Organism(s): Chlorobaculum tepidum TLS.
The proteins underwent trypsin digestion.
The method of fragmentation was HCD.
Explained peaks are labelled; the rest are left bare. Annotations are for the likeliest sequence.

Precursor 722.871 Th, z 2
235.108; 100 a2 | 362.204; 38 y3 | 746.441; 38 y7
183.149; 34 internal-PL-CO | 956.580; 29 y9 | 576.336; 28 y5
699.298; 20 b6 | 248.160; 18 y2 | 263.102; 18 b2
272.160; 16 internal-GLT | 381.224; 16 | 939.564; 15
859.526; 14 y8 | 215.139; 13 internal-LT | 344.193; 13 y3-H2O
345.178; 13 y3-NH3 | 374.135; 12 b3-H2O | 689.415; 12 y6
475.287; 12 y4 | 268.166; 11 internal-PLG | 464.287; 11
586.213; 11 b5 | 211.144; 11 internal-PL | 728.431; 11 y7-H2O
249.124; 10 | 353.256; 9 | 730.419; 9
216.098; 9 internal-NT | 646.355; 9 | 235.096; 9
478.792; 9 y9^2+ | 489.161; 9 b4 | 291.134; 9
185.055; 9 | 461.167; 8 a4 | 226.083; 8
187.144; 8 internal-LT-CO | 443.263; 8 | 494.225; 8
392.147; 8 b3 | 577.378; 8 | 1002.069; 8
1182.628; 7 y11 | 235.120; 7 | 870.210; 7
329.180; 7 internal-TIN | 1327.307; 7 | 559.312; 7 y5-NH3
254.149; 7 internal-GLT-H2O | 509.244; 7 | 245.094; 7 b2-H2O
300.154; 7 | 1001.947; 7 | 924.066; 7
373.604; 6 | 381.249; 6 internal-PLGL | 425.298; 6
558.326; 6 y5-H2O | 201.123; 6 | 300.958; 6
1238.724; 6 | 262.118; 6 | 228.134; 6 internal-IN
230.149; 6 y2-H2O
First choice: DFEN(-17.03)PLGLTINTK, probability 90%
Modifications: ammonia loss on N4
Elemental formula: C65H101N15O22
Bond coverage: 10 of 12
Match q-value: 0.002
Protein: Serine hydroxymethyltransferase (glyA, Q8KC36)
Taxon: Chlorobaculum tepidum
Measured neutral mass: 1443.727 Da